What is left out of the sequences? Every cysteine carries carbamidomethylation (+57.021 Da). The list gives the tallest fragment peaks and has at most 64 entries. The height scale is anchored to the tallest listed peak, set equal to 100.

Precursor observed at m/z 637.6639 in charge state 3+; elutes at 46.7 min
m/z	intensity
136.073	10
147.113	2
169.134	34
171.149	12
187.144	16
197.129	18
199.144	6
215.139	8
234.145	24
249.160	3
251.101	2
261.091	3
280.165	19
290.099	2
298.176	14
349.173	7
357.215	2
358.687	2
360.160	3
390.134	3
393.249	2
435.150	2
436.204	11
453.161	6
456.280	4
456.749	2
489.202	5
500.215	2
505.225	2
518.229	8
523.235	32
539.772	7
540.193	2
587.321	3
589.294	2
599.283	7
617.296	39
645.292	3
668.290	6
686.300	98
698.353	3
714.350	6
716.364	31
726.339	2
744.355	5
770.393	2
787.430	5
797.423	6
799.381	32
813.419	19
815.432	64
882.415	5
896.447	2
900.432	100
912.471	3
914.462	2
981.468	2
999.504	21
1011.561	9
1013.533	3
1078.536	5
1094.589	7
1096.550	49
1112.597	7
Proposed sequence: VVKEMEVPVTIYSSDSK [high]
Mods: none
Elemental formula: C84H139N19O29S
Calculated mass: 1909.9707 Da
Share of listed intensity explained: 86%
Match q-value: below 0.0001
Protein's organism: Sordaria macrospora
Peptide ends: one end was not made by the enzyme
Order taken from the database: K3-E4
Assignments:
147.113,y1
234.145,y2
349.173,y3
436.204,y4
523.235,y5
686.300,y6
799.381,y7
900.432,y8
999.504,y9
1096.550,y10
199.144,b2
456.280,b4
587.321,b5
716.364,b6
358.687,b6 2+
815.432,b7
456.749,b8 2+
1011.561,b9
1112.597,b10
505.225,y5-H2O
668.290,y6-H2O
882.415,y8-H2O
1078.536,y10-H2O
539.772,y10-H2O 2+
698.353,b6-H2O
797.423,b7-H2O
1094.589,b10-H2O
171.149,a2
169.134,VP-CO internal
187.144,TI-CO internal
197.129,VP internal
215.139,TI internal
251.101,YS internal
261.091,EM internal
280.165,PVT-H2O internal
290.099,SSD internal
298.176,PVT internal
357.215,VKE internal
360.160,MEV internal
390.134,EME internal
453.161,YSSD internal
489.202,EMEV internal
518.229,KEME internal
136.073,immonium Y

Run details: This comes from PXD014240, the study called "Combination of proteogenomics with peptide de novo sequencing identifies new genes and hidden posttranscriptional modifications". The sample under study is from Sordaria macrospora. The sample: strain: R19027 (wild type); genotype: wild type; genome: PRJNA391581; material: mycelium; time: 7 days; medium: BMM liquid medium; method: trypsin digestion, pH 8. Enzyme: trypsin.